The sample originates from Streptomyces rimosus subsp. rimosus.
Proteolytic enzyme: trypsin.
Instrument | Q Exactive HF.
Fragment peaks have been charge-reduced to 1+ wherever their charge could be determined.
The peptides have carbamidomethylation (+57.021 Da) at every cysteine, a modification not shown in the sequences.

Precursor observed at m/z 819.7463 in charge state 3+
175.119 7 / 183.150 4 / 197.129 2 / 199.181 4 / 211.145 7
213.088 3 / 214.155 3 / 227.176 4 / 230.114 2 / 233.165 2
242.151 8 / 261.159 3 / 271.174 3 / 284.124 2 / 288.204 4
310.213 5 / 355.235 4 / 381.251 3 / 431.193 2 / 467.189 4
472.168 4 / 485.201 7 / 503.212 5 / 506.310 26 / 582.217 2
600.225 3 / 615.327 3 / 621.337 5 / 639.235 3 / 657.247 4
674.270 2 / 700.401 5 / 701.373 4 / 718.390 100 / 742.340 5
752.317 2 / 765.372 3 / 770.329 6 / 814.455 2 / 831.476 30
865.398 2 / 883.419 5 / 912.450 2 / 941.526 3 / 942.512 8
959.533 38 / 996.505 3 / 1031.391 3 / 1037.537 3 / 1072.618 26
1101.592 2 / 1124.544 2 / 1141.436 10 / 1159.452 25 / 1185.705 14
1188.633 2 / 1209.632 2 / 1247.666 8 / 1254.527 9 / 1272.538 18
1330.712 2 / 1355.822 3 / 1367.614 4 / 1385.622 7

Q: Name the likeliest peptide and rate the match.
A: GATGSEPDSGDGAGILLQIPDAFLR
Probability: 99%
Other possibilities: none found

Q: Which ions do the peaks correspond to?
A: [(175.119, "y1+"), (183.150, "IP-CO internal"), (199.181, "IL-CO internal"), (211.145, "IP internal"), (213.088, "PD internal"), (214.155, "LQ-CO internal"), (227.176, "IL internal"), (230.114, "b3+"), (233.165, "FL-CO internal"), (242.151, "LQ internal"), (261.159, "FL internal"), (271.174, "y2-NH3+"), (284.124, "PDA internal"), (288.204, "y2+"), (355.235, "LLQ internal"), (431.193, "PDAF internal"), (472.168, "PDSGD internal"), (485.201, "b6-H2O+"), (503.212, "b6+"), (506.310, "y4+"), (621.337, "y5+"), (718.390, "y6+"), (814.455, "y7-NH3+"), (831.476, "y7+"), (941.526, "y8-H2O+"), (942.512, "y8-NH3+"), (959.533, "y8+"), (1031.391, "b12+"), (1072.618, "y9+"), (1141.436, "b14-H2O+"), (1159.452, "b14+"), (1185.705, "y10+"), (1254.527, "b15-H2O+"), (1272.538, "b15+"), (1367.614, "b16-H2O+"), (1385.622, "b16+")]

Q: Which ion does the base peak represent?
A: The ion at m/z 718.390 is y6+, corresponding to the last 6 residues (PDAFLR), charge 1+.

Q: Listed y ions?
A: y1, y2, y4, y5, y6, y7, y8, y9 and y10.